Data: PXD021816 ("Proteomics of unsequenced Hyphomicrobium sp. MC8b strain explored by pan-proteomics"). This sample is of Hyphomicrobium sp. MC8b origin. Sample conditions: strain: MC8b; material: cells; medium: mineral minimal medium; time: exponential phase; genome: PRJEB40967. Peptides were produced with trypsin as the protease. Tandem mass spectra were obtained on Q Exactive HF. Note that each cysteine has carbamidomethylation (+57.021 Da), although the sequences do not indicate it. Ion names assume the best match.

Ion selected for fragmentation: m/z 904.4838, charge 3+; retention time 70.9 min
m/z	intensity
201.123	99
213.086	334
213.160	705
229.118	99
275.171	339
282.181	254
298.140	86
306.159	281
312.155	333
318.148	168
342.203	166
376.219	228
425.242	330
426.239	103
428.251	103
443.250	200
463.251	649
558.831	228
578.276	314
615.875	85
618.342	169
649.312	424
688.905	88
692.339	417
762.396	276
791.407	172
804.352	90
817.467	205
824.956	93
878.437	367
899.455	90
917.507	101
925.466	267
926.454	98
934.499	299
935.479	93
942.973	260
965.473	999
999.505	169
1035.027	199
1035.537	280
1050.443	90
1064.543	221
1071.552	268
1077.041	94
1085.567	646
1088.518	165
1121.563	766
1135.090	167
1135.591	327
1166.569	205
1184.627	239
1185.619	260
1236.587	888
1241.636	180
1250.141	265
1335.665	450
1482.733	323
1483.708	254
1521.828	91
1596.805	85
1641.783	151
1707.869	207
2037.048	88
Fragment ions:
306.16 → y2
692.34 → y6
791.41 → y7
878.44 → y8
965.47 → y9
1064.54 → y10
1121.56 → y11
1236.59 → y12
1335.67 → y13
1071.55 → y20 2+
428.25 → b4
558.83 → b11 2+
917.51 → b18 2+
817.47 → b8-H2O
282.18 → int PAL
Potential peptides:
1) KALDAAKHPALLM[Oxidation]VDGVSSVGSLEMR: 90%
Modifications: oxidation on M13
Matched intensity: 34%
Neutral mass: 2710.430 Da